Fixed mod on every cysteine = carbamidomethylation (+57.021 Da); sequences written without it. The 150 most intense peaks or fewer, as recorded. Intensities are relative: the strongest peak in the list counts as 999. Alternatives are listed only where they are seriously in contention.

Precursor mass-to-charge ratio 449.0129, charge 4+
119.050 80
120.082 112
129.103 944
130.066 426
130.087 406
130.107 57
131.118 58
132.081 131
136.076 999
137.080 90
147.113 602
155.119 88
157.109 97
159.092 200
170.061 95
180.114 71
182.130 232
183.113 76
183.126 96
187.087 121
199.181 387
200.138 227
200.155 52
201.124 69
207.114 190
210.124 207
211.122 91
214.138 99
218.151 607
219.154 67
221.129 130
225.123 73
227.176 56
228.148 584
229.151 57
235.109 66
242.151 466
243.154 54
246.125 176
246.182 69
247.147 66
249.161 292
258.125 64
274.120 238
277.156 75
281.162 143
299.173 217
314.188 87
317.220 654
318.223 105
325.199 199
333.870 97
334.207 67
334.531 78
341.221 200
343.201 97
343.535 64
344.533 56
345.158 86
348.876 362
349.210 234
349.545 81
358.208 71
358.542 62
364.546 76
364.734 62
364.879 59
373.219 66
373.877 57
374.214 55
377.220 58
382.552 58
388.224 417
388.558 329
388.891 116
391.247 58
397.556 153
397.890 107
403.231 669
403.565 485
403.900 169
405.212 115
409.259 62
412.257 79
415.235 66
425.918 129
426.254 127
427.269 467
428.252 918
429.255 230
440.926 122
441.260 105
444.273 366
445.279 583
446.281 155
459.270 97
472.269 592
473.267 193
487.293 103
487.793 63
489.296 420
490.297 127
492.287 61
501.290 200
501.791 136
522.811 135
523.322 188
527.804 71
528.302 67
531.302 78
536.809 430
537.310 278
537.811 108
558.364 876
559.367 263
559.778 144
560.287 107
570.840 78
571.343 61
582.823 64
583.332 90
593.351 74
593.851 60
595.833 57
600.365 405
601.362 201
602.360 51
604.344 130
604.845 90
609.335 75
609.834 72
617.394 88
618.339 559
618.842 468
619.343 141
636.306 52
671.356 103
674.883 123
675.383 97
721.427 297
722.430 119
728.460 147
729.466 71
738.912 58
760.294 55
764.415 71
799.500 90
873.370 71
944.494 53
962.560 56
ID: RAPFKKSWAYLQVAK
Estimated confidence: 0.99
Also possible: none
Molecular formula: C86H133N23O19
Calculated mass: 1792.0148 Da
Precursor error: +4.3 ppm
Bonds covered: 12 of 14
Source protein: Tumor necrosis factor ligand superfamily member 8 (TNFSF8, P32971)
Location: 92-106
Organism: Homo sapiens
Neutral mass: 1792.022 Da
Order taken from the database: R1-A2, S7-W8
Annotated peaks:
y1	147.113
y2	218.151
y3	317.220
y4	445.279
y5	558.364
y6	721.427
b2	228.148
b3	325.199
b4	472.269
b5	600.365
b6	728.460
b6²⁺	364.734
b8²⁺	501.290
b8³⁺	334.531
b9²⁺	536.809
b9³⁺	358.208
b10²⁺	618.339
b11²⁺	674.883
b12²⁺	738.912
y1-H2O	129.103
y1-NH3	130.087
y2-NH3	201.124
y4-H2O	427.269
y4-NH3	428.252
y7-NH3²⁺	388.224
b2-NH3	211.122
b5-NH3	583.332
b8-H2O²⁺	492.287
b9-H2O²⁺	527.804
b10-H2O²⁺	609.335
a4	444.273
internal AY-CO	207.114
internal AY	235.109
internal LQ	242.151
internal SW-CO	246.125
internal YL-CO	249.161
internal WA	258.125
internal SW	274.120
internal YL	277.156
internal QVA	299.173
internal LQV	341.221
internal SWA	345.158
internal YLQ	405.212
internal LQVA	412.257
immonium F	120.082
immonium Y	136.076
immonium W	159.092
y1-H2O M+1	130.107
immonium Y M+1	137.080
y2 M+1	219.154
b2 M+1	229.151
internal LQ M+1	243.154
y3 M+1	318.223
b9³⁺ M+1	358.542
y4-NH3 M+1	429.255
y4 M+1	446.281
b8²⁺ M+1	501.791
b9-H2O²⁺ M+1	528.302
b9²⁺ M+1	537.310
b9²⁺ M+2	537.811
y5 M+1	559.367
b10-H2O²⁺ M+1	609.834
b10²⁺ M+1	618.842
b10²⁺ M+2	619.343
b11²⁺ M+1	675.383
y6 M+1	722.430
b6 M+1	729.466

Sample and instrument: The sample derives from Homo sapiens. Digestion was done with trypsin. Fragmentation technique: HCD.